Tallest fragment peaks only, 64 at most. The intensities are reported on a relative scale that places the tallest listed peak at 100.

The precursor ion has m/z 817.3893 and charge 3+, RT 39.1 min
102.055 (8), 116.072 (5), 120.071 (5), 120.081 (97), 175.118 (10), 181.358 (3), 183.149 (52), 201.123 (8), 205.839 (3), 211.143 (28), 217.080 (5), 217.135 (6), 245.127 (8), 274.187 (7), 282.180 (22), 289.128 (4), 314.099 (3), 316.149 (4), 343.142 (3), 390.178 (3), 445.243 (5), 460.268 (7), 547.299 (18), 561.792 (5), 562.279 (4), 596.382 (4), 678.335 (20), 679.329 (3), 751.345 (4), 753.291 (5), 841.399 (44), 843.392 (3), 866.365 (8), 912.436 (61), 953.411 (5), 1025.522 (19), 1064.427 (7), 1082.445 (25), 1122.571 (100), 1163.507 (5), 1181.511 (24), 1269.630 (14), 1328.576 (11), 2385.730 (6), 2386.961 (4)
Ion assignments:
y_1	175.118
y_2	274.187
y_3	460.268
y_4	547.299
y_5	678.335
y_6	841.399
y_7	912.436
y_8	1025.522
y_9	1122.571
y_9++	561.792
y_10	1269.630
b_2	201.123
b_4++	245.127
b_6	751.345
b_7	866.365
b_8	953.411
b_9	1082.445
b_10	1181.511
b_11	1328.576
b_3-H2O	343.142
b_9-H2O	1064.427
b_10-H2O	1163.507
internal PI-CO	183.149
internal PI	211.143
internal SE	217.080
internal PIA	282.180
internal SEV	316.149
internal PIAY	445.243
imm(E)	102.055
imm(F)	120.081
Top hit: LSC[Carbamidomethyl]KDFDSEVFPIAYMSWVR (confidence 0.99)
Modifications: carbamidomethylation on C3
Chemical formula: C112H164N26O32S2
Monoisotopic mass: 2449.1446 Da
Precursor error: +0.6 ppm
Matched intensity: 91%
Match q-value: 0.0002
Protein match: Immunoglobulin heavy variable V15-2 (Ighv15-2, A0A0A6YX72)
Position in protein: 39-58
Order taken from the database: L1-S2, C3-K4, D5-F6

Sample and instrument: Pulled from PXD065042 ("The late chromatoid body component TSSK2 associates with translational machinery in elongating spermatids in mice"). Species: Mus musculus. The protease used was trypsin. Fragment spectra were generated by HCD and measured on Q Exactive HF.